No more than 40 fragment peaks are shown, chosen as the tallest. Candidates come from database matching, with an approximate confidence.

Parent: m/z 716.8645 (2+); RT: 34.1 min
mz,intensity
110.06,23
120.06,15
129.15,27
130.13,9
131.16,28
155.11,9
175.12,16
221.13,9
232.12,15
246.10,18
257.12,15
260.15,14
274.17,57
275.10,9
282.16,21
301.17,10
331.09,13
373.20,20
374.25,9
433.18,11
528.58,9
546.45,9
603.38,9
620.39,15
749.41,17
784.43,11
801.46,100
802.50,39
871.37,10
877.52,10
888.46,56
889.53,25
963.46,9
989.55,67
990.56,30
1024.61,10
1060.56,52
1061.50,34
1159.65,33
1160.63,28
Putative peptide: SGKLGEQC[Carbamidomethyl]EAVVR
Conf.: moderate
Precursor neutral mass: 1431.714 Da
Fragment matches: 175.12 [y(1)+]; 274.17 [y(2)+]; 373.20 [y(3)+]; 990.56 [y(8)+]; 1160.63 [y(10)+]; 989.55 [b(9)+]; 1060.56 [b(10)+]; 1159.65 [b(11)+]; 1061.50 [b(10)+ 13C]

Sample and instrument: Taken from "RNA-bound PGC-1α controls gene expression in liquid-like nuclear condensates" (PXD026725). Organism of origin: Mus musculus. Digestion: trypsin. Expect fragment mass errors of up to 0.5 m/z.